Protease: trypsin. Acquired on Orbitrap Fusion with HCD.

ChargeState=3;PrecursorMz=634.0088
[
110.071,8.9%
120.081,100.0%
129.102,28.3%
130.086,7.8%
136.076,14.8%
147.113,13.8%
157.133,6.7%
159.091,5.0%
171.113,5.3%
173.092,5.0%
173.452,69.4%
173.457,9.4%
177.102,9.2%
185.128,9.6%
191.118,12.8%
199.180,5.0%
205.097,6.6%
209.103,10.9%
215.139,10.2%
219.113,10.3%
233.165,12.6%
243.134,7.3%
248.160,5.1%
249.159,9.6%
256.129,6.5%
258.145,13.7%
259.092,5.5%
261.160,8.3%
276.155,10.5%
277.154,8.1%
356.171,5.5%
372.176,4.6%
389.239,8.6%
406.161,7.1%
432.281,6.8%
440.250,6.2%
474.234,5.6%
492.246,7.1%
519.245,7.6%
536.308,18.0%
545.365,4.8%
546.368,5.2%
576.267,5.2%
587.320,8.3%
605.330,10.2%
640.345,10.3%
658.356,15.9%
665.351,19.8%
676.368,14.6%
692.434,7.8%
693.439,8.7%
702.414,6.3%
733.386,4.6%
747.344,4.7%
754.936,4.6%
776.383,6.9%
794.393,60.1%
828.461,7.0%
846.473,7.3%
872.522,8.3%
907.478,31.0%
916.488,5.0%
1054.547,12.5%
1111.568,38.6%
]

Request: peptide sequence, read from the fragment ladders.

Taking the precursor at m/z 634.0088 with its charge of 3+, we get a neutral mass of 1899.005 Da.

For the y series, read from the C-terminus and start from water plus a proton (19.018):
y1 147.113: +128.095 = K
y2 276.155: +129.042 = E
y3 389.239: +113.084 = L/I
y4 536.308: +147.069 = F
y5 665.351: +129.043 = E
y6 794.393: +129.042 = E
y7 907.478: +113.085 = L/I
y8 1054.547: +147.069 = F
y9 1111.568: +57.021 = G
MH+ - last y ion: 788.44 = an unassigned stretch

b series, read from the N-terminus, starting from a proton (1.007):
b2 219.113: +218.106 = maybe A + F; order not shown
b ion 492.246: +273.133 = maybe C(+57.02) + L/I; order not shown
b ion 605.330: +113.084 = L/I
b ion 676.368: +71.038 = A
b ion 846.473: +170.105 = maybe A + V, or G + L/I; order not shown

The complement of y 1111.568 lies 113.08 from b 676.368: L/I

These steps get as far as <gap 218.106><gap 273.133>LALGFLEEFLEK, leaving the gaps open. L stands for leucine or isoleucine, which have the same mass.

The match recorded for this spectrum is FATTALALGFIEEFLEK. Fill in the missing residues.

FA accounts for the 218.106 gap (calc. 218.106).
TTA accounts for the 273.133 gap (calc. 273.132).
Calculated mass 1899.003 Da; observed 1899.005 Da.

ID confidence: 99%
Assignments: 120.081 = imm(F), 129.102 = y1-H2O, 130.086 = y1-NH3, 147.113 = y1, 157.133 = internal-AL-CO, 171.113 = internal-LG, 173.092 = internal-AT, 177.102 = internal-GF-CO, 185.128 = internal-AL, 191.118 = a2, 205.097 = internal-GF, 215.139 = internal-IE-CO, 219.113 = b2, 233.165 = internal-FI-CO, 243.134 = internal-IE, 258.145 = y2-H2O, 259.092 = internal-EE, 261.160 = internal-FI, 276.155 = y2, 372.176 = internal-IEE, 389.239 = y3, 406.161 = internal-EEF, 474.234 = b5-H2O, 492.246 = b5, 519.245 = internal-FIEE, 536.308 = y4, 587.320 = b6-H2O, 605.330 = b6, 658.356 = b7-H2O, 665.351 = y5, 676.368 = b7, 776.383 = y6-H2O, 794.393 = y6, 828.461 = b9-H2O, 846.473 = b9, 907.478 = y7, 1054.547 = y8, 1111.568 = y9